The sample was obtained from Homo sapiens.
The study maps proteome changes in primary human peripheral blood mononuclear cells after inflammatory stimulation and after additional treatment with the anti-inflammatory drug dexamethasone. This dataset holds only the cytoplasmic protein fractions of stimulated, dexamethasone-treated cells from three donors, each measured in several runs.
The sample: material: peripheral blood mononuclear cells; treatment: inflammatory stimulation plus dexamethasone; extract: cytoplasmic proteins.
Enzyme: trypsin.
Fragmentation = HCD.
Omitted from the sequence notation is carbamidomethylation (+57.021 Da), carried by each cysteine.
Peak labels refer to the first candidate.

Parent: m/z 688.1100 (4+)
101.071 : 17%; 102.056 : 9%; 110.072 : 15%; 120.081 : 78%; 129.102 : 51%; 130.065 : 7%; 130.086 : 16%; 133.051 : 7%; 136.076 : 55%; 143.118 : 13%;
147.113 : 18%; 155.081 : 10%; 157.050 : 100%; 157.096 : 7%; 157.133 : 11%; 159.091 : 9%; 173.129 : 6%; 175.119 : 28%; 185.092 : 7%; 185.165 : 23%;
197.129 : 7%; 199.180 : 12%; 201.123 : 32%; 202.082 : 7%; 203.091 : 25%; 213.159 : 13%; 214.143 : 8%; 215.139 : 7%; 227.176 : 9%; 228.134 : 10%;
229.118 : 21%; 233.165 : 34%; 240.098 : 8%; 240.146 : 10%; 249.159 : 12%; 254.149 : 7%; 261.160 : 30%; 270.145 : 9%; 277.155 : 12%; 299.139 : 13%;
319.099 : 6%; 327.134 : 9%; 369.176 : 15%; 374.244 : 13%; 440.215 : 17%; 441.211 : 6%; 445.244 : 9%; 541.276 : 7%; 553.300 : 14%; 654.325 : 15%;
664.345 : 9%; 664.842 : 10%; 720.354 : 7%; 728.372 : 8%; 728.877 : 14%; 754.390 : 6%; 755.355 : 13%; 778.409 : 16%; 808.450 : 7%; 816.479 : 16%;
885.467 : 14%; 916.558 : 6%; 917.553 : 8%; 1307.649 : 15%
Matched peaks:
  147.11 y1
  808.45 y6
  1307.65 y11
  654.33 y11++
  261.16 b2
  374.24 b3
  129.10 y1-H2O
  130.09 y1-NH3
  233.17 a2
  440.22 int IYY
  553.30 int LIYY
  101.07 Imm-Q
  102.06 Imm-E
  120.08 Imm-F
  136.08 Imm-Y
Call: LFLIYYISTQQAPSEADLEQYKK picked at isotope +1 - 60%